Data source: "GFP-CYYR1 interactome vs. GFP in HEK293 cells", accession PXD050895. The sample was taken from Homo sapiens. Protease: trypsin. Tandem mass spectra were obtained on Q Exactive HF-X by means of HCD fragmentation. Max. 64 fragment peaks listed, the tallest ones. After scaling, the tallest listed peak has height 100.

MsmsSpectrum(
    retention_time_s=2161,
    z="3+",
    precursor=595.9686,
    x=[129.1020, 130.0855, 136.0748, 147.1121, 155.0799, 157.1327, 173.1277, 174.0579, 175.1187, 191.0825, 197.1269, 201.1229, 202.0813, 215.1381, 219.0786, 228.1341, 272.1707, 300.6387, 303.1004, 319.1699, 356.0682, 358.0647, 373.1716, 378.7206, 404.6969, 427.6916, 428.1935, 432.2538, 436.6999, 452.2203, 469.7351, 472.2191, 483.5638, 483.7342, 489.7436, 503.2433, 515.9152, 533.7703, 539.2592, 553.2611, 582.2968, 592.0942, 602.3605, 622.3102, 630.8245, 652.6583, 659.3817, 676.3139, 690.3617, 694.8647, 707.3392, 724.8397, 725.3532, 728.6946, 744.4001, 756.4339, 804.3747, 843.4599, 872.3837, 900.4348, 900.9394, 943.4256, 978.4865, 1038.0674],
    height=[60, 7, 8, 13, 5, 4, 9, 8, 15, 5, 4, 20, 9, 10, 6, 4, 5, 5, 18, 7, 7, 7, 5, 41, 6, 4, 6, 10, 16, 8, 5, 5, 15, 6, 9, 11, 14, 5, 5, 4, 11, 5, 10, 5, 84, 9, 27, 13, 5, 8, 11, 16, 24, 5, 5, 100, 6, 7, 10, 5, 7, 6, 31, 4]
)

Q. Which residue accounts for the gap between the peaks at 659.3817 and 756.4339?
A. Gap of 97.0522 observed, consistent with residue mass 97.0528 for proline (P).

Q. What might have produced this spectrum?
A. SNIHSSVM(ox)ASPGGLSAVR (99%)

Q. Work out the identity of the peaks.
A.
mz,ion
175.12,y1
432.25,y4
602.36,y6
659.38,y7
756.43,y8
378.72,y8++
843.46,y9
202.08,b2
452.22,b4
539.26,b5
725.35,b7
872.38,b8
436.70,b8++
943.43,b9
472.22,b9++
707.34,b7-H2O
427.69,b8-H2O++
428.19,b8-NH3++
228.13,internal GGL

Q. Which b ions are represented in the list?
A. b2, b4, b5, b7, b8 and b9.

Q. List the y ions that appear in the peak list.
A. y1, y4, y6, y7, y8 and y9.